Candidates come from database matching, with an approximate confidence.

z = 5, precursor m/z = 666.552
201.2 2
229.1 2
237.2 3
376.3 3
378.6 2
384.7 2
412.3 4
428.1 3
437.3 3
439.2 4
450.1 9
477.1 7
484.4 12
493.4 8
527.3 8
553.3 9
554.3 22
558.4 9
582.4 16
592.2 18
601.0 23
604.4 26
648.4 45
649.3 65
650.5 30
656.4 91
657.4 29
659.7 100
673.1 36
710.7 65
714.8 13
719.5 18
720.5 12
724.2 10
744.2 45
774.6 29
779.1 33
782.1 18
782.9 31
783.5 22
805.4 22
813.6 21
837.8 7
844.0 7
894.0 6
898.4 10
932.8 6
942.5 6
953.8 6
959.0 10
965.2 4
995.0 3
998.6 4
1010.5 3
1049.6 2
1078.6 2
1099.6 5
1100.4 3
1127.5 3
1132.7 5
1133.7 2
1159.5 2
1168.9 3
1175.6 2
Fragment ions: 710.7 [y19^3+] | 744.2 [y20^3+] | 673.1 [y18^3+] | 601.0 [b11^2+] | 805.4 [y8] | 714.8 [b13^2+ or y13^2+] | 898.4 [b8] | 558.4 [y15^3+ or y5-H2O] | 450.1 [b8^2+] | 493.4 [b9^2+] | 1099.6 [b10] | 998.6 [b18-H2O^2+] | 437.3 [b4] | 376.3 [y3] | 1100.4 [b10 M+1] | 201.2 [b2]
Hits:
- SIVHPSYNSNTLNNDIMLIK(+27.99)LKSAASLNSR, probability 0.25
- SIVHPSYNSNTLNNDIMLIKLK(+27.99)SAASLNSR, probability 0.20
- SIVHPSYNSNTLNNDIMLIKLKSAAS(+27.99)LNSR, probability 0.20
- SIVHPSYNSNT(+27.99)LNNDIMLIKLKSAASLNSR, probability 0.05
Positional isomers that this scan does not fully resolve.

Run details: Sample from Arabidopsis thaliana. Digestion of the proteins employed trypsin. Run on LTQ Orbitrap Velos. Fragment m/z values are accurate only to about 0.5.